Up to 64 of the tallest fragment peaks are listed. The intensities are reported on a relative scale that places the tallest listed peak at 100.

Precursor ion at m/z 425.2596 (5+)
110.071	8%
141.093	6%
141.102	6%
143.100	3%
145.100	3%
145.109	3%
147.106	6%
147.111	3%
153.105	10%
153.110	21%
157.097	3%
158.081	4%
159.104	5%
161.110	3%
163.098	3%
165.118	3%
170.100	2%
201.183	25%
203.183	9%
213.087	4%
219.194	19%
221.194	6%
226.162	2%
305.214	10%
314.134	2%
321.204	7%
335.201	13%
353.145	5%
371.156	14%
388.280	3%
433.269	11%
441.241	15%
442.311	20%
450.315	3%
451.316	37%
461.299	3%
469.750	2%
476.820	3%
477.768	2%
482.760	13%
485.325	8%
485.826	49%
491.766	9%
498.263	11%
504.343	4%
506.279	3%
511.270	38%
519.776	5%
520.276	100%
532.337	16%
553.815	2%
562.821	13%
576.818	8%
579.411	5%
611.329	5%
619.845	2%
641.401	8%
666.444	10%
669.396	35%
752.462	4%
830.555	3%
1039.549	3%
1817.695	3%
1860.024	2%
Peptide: (itraq8)-QVHPDTGISK(itraq8)K(itraq8)
Probability: 0.99
Mods: an iTRAQ 8-plex tag on the N-terminus, an iTRAQ 8-plex tag on K10 and an iTRAQ 8-plex tag on K11
Calculated mass: 2121.2674 Da
Error: -2.7 ppm
Bonds covered: 9 of 10
Stretches of unproven order: P4-D5
Labelled peaks: {"y1": 451.316, "y1 2+": 226.162, "y2 2+": 442.311, "y3 2+": 485.826, "b1": 433.269, "b2": 532.337, "b3": 669.396, "b3 2+": 335.201, "b5 2+": 441.241, "b6 2+": 491.766, "b7": 1039.549, "b7 2+": 520.276, "b8 2+": 576.818, "y3-H2O 2+": 476.820, "b6-H2O 2+": 482.760, "b7-H2O 2+": 511.270, "b9-H2O 2+": 611.329, "a2": 504.343, "a3": 641.401, "internal PD": 213.087, "internal PDT": 314.134, "internal PDTG": 371.156, "Imm-H": 110.071, "tag ion": 305.214}

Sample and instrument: Source species: Phaeodactylum tricornutum. Recorded for this sample: material: cells; fraction: fraction 3. Measurements were performed with LTQ Orbitrap Velos as the instrument.